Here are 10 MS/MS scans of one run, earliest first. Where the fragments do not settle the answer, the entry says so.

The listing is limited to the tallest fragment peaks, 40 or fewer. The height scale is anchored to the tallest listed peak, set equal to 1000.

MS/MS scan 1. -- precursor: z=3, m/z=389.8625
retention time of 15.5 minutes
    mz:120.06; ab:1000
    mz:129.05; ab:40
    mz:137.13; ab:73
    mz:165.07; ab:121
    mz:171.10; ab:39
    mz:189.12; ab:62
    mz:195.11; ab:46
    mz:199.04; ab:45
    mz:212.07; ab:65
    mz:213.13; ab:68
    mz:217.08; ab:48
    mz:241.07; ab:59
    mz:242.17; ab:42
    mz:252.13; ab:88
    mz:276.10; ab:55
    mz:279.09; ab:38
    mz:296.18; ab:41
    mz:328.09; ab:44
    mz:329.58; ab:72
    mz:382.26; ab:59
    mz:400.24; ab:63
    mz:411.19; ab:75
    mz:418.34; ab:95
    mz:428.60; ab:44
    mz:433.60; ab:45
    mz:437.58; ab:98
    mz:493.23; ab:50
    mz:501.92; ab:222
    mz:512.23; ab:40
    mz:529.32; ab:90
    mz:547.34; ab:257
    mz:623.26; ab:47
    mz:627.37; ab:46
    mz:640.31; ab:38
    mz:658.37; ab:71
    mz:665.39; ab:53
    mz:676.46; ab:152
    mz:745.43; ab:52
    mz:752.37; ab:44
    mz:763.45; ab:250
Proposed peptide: FQESEER(+10.01)PK(+8.01) - 99%
Stretches of unproven order: F1-Q2, P8-K9
Peaks accounted for:
y2: 252.13
y3: 418.34
y4: 547.34
y5: 676.46
y6: 763.45
y6^2: 382.26
b2: 276.10
y1-18: 137.13
y4-18: 529.32
y5-18: 658.37
y6-18: 745.43
y8-18^2: 501.92
imm(F): 120.06

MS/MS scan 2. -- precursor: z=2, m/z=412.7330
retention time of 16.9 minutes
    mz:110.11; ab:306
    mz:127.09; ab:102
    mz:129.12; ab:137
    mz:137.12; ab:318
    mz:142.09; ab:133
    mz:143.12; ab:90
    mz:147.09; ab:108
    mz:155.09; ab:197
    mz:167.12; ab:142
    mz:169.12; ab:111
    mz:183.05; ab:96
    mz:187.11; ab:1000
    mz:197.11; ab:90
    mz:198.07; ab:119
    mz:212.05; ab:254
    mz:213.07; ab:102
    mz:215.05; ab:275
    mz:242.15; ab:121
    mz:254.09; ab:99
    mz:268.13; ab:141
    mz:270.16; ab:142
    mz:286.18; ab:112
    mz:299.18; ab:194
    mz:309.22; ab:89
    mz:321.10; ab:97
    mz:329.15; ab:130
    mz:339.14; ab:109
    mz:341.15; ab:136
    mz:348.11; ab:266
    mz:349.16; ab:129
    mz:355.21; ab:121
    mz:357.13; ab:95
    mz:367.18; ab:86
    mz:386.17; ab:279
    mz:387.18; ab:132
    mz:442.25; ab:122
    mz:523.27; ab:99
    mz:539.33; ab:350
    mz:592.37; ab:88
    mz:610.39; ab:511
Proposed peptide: DVAPSTVK(+8.01) - 99%
Stretches of unproven order: D1-V2
Peaks accounted for:
y1: 155.09
y2: 254.09
y3: 355.21
y4: 442.25
y5: 539.33
y5^2: 270.16
y6: 610.39
b2: 215.05
b3: 286.18
y1-18: 137.12
y6-18: 592.37
b2-18: 197.11
b3-18: 268.13
a2: 187.11

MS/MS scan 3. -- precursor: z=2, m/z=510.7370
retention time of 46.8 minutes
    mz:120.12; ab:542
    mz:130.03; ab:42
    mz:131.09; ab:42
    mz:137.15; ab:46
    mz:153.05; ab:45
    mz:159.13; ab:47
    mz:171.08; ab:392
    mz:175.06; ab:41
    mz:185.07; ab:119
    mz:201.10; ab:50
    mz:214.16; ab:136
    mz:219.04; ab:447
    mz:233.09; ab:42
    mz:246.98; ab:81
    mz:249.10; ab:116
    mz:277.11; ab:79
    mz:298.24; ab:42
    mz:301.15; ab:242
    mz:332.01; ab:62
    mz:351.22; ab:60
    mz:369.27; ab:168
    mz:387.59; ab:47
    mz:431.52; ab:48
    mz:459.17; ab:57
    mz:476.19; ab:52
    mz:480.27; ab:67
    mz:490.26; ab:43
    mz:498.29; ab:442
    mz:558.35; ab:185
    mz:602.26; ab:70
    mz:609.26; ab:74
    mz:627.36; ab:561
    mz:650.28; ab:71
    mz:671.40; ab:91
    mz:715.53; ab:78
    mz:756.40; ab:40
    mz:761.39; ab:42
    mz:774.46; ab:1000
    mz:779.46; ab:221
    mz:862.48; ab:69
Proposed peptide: DMFEEALR(+10.01) - 99%
Stretches of unproven order: D1-M2
Peaks accounted for:
y1: 185.07
y2: 298.24
y3: 369.27
y4: 498.29
y5: 627.36
y6: 774.46
b2: 246.98
y3-18: 351.22
y4-18: 480.27
y5-18: 609.26
y6-18: 756.40
a2: 219.04
imm(F): 120.12

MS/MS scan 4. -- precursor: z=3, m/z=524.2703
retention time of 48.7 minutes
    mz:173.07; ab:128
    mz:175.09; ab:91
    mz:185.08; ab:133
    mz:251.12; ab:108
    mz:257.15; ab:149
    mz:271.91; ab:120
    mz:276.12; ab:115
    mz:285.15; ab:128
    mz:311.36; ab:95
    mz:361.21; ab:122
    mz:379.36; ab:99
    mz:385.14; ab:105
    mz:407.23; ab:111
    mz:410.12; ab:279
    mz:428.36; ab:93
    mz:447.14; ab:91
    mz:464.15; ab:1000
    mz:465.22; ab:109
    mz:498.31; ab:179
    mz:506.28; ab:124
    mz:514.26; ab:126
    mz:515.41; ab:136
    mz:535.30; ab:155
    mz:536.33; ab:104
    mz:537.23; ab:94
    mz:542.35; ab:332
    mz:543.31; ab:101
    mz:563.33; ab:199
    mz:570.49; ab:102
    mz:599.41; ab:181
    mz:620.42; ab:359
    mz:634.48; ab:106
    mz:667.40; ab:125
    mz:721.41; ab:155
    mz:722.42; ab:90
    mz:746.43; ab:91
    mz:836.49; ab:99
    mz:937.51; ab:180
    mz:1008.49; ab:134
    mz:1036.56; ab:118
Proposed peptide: (+57.02)-NLLHVTDTGVGMTR - 70% / another sequence or form - 30%
Peaks accounted for:
y1: 175.09
y2: 276.12
y3: 407.23
y4: 464.15
y5: 563.33
y6: 620.42
y7: 721.41
y7^2: 361.21
y8: 836.49
y9: 937.51
y10: 1036.56
b2: 285.15
b4: 535.30
b5: 634.48
b9: 1008.49
a2: 257.15
y4+i: 465.22
y7+i: 722.42

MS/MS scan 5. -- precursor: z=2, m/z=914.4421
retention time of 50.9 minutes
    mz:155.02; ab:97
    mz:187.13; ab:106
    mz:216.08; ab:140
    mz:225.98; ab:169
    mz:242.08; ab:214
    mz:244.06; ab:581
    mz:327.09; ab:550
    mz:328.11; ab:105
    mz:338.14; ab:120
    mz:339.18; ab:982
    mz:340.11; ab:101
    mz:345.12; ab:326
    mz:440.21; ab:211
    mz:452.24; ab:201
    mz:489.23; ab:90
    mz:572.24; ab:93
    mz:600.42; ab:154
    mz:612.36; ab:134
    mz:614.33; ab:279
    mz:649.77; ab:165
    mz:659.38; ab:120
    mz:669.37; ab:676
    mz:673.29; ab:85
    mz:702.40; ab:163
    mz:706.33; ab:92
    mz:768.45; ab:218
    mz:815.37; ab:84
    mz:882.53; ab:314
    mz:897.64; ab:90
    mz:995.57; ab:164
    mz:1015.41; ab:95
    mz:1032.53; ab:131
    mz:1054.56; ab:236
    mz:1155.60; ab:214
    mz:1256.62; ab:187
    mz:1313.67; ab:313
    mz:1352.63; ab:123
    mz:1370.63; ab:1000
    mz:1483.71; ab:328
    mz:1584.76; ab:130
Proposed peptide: NETLGGTC(+57.02)LNVGC(+57.02)IPSK(+8.01) - 99%
Stretches of unproven order: N1-E2
Peaks accounted for:
y1: 155.02
y2: 242.08
y3: 339.18
y4: 452.24
y5: 612.36
y6: 669.37
y7: 768.45
y8: 882.53
y9: 995.57
y10: 1155.60
y11: 1256.62
y12: 1313.67
y13: 1370.63
y14: 1483.71
y15: 1584.76
b2: 244.06
b3: 345.12
b6: 572.24
b7: 673.29
y9-18^2: 489.23
y13-18: 1352.63
b2-18: 225.98
b3-18: 327.09
b4-18: 440.21
b8-18: 815.37
a2: 216.08
a10: 1032.53

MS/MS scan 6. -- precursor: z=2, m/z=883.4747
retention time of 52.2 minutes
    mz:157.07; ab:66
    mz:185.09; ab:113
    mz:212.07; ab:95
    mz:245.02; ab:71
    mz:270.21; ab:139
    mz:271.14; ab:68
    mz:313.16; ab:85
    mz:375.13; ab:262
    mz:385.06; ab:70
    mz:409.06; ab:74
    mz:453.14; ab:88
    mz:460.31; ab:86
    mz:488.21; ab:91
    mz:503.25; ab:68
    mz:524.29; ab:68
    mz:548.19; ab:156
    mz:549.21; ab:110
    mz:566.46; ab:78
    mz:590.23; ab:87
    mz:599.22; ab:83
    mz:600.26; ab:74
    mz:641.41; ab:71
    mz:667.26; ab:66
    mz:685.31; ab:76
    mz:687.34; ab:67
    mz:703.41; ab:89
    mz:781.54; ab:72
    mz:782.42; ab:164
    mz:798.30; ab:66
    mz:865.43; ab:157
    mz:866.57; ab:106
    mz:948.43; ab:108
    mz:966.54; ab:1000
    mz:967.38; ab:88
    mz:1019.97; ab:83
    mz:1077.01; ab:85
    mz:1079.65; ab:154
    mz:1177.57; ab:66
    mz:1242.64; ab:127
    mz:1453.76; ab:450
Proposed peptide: IAQPNYIPTQQDVLR(+10.01) - 90%
Stretches of unproven order: I1-Q3, P4-N5, P8-R15
Peaks accounted for:
y8: 966.54
y9: 1079.65
y10: 1242.64
y12: 1453.76
b3: 313.16
b5: 524.29
b6: 687.34
y8-18: 948.43
b7-18: 782.42
a2: 157.07
y1 or b2: 185.09
y8+i: 967.38

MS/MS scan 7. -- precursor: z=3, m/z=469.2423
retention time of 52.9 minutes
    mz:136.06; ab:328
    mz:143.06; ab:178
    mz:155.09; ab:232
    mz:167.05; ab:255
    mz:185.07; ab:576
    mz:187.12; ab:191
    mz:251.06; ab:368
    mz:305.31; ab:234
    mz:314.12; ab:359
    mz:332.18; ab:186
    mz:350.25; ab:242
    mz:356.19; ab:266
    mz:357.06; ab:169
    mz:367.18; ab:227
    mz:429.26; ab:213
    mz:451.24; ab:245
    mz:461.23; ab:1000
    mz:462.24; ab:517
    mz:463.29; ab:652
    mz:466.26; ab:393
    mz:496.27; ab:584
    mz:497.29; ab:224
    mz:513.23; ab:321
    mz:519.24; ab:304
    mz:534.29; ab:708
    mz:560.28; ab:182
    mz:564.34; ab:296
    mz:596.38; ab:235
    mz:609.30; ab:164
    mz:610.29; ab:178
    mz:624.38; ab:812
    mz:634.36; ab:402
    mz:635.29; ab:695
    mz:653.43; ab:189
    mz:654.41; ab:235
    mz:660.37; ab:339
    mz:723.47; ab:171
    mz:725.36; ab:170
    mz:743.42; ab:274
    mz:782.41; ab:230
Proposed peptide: R(+10.01)ISEQFTAMFR(+10.01) - 99%
Stretches of unproven order: R1-S3, A8-M9
Peaks accounted for:
y1: 185.07
y2: 332.18
y4: 534.29
y5: 635.29
y6: 782.41
b3: 367.18
b4: 496.27
b5: 624.38
y2-18: 314.12
b3-17: 350.25
y1-18 or y2^2: 167.05
b4+i: 497.29

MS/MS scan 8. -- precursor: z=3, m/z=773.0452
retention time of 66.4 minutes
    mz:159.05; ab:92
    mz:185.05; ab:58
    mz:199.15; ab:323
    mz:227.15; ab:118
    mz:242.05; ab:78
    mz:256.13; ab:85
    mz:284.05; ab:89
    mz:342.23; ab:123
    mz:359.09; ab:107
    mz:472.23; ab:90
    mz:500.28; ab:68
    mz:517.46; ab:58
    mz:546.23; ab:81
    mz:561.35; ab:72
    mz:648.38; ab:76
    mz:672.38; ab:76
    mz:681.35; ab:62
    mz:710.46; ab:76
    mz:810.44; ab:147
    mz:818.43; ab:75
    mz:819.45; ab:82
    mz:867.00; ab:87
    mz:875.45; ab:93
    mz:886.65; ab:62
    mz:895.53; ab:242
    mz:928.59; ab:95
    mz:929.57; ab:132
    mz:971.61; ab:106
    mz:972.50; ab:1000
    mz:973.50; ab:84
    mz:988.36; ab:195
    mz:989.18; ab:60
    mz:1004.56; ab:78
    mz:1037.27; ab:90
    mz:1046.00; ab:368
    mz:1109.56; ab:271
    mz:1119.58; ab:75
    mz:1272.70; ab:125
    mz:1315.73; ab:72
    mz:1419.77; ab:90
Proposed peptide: LIDWGLAEFYHPGQEYNVR(+10.01) - 99%
Stretches of unproven order: A7-E8, Q14-E15, Y16-N17
Peaks accounted for:
y1: 185.05
y2: 284.05
y4: 561.35
y6: 818.43
y7: 875.45
y8: 972.50
y9: 1109.56
y10: 1272.70
y11: 1419.77
y11^2: 710.46
y13^2: 810.44
y14^2: 867.00
y15^2: 895.53
y16^2: 988.36
y17^2: 1046.00
b2: 227.15
b3: 342.23
y5-18: 672.38
y9-18^2: 546.23
y15-18^2: 886.65
y17-18^2: 1037.27
b6-17: 681.35
a2: 199.15
a4: 500.28
imm(W): 159.05
y8+i: 973.50

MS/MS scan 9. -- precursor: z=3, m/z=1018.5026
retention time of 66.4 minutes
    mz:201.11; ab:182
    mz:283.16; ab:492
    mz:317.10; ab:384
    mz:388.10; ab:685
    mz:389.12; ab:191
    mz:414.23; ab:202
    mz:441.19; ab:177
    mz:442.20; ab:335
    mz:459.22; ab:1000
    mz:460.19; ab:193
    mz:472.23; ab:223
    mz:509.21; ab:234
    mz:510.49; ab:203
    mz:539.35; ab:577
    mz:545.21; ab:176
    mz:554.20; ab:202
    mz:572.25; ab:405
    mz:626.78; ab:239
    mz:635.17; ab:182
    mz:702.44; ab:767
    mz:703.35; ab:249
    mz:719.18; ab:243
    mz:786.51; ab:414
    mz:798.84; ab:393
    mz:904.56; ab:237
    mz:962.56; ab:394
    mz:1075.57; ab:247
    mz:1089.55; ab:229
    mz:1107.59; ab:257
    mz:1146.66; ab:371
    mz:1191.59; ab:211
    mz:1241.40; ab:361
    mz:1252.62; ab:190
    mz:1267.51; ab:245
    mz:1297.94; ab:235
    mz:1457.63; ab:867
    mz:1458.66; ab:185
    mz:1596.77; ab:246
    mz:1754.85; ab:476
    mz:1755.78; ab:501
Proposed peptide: (+57.02)-ADHQPLTEASYVNLPTIALC(+57.02)NTDSPLR - 20% / ADH(+57.02)QPLTEASYVNLPTIALC(+57.02)NTDSPLR - 15% / another sequence or form - 65%
These differ only in where the modification sits.
Peaks accounted for (best match):
y4: 472.23
y8: 962.56
y9: 1075.57
y10: 1146.66
y13: 1457.63
b4: 509.21
b6: 719.18
b10: 1107.59
b10^2: 554.20
b14: 1596.77
b14^2: 798.84
b6-17: 702.44
b10-18: 1089.55
b11-18: 1252.62
b6-17+i: 703.35
y13+i: 1458.66

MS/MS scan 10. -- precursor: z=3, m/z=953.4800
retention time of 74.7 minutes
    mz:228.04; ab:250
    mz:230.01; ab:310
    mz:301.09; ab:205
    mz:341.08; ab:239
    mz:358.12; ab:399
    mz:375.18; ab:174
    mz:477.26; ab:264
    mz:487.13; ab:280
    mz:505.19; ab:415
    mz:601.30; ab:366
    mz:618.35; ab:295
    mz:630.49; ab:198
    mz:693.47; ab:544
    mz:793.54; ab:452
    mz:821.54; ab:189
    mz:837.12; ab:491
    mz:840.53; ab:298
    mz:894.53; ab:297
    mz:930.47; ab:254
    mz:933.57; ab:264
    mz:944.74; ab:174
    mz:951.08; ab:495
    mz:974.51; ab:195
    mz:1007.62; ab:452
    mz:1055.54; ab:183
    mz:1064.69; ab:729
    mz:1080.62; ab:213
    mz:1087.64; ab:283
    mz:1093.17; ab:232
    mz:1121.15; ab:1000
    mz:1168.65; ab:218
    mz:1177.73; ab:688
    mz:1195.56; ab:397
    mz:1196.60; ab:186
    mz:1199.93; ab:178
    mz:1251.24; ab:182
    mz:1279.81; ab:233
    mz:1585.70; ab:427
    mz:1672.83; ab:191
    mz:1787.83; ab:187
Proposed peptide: (+57.02)-DGAGFLINLIDSPGHVDFSSEVTAALR - 35% / D(+57.02)GAGFLINLIDSPGHVDFSSEVTAALR - 25% / another sequence or form - 40%
These differ only in where the modification sits.
Peaks accounted for (best match):
y6: 630.49
y9: 933.57
y10: 1080.62
y11: 1195.56
y15: 1585.70
y15^2: 793.54
y16: 1672.83
y16^2: 837.12
y17: 1787.83
y17^2: 894.53
y18^2: 951.08
y19^2: 1007.62
y20^2: 1064.69
y21^2: 1121.15
y22^2: 1177.73
y23^2: 1251.24
y24^2: 1279.81
b2: 230.01
b3: 301.09
b4: 358.12
b5: 505.19
b6: 618.35
y20-18^2: 1055.54
b5-18: 487.13
a5: 477.26
a9: 930.47
y3-18 or b4-17: 341.08
b11-18 or y22-18^2: 1168.65
y11+i: 1196.60

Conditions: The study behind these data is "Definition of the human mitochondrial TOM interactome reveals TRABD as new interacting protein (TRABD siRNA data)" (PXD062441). The sample originates from Homo sapiens. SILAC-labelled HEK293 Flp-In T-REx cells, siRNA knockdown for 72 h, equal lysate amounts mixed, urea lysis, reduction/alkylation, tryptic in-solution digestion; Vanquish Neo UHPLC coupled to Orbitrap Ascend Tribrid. Sample conditions: strain: HEK293 Flp-In T-REx; material: whole cell lysate; medium: SILAC DMEM high glucose with 10% dialyzed FBS; time: 72 h after siRNA transfection; silac mix: TRABD siRNA versus non-targeting siRNA. Enzyme used for proteolysis: trypsin. Note that the data were acquired on Orbitrap Ascend with HCD fragmentation. Fragment tolerance: 0.5 m/z.